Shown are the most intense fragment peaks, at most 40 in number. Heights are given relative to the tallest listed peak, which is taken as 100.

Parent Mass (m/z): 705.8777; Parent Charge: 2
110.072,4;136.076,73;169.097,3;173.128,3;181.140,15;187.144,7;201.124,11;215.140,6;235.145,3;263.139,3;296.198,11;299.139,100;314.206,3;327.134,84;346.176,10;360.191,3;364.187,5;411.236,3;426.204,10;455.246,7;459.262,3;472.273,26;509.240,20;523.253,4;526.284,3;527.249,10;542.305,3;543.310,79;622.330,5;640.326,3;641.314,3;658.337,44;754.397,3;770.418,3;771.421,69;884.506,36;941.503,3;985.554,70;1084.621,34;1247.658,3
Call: YYVTIIDAPGHR(+6)
Conf.: very high
Modified residues: a heavy SILAC label on R12
Molecular formula: C59[13C]6H97N17O18
Calculated monoisotopic mass: 1409.7399 Da
Precursor error: +0.7 ppm
Share of listed intensity explained: 96%
Bond coverage: 8 of 11
Residues the ladder does not order: P9-H11
Ion assignments: 110.072 H immonium, 136.076 Y immonium, 169.097 internal AP, 173.128 internal VT-CO, 181.140 y1, 187.144 internal TI-CO, 201.124 internal VT, 215.140 internal TI, 235.145 internal YV-CO, 263.139 internal YV, 296.198 internal VTI-H2O, 299.139 a2, 314.206 internal VTI, 327.134 b2, 346.176 internal YVT-H2O, 364.187 internal YVT, 426.204 b3, 455.246 y4-NH3, 472.273 y4, 509.240 b4-H2O, 526.284 y5-NH3, 527.249 b4, 543.310 y5, 622.330 b5-H2O, 641.314 y6-NH3, 658.337 y6, 754.397 y7-NH3, 771.421 y7, 884.506 y8, 985.554 y9, 1084.621 y10

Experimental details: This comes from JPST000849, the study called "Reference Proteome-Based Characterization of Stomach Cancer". The analysed material came from Homo sapiens. Experimental condition: strain: SNU-1; material: cells; health: stomach cancer; fraction: fraction 7. Protein digestion was performed with trypsin. MS/MS on Q Exactive, fragmentation by HCD.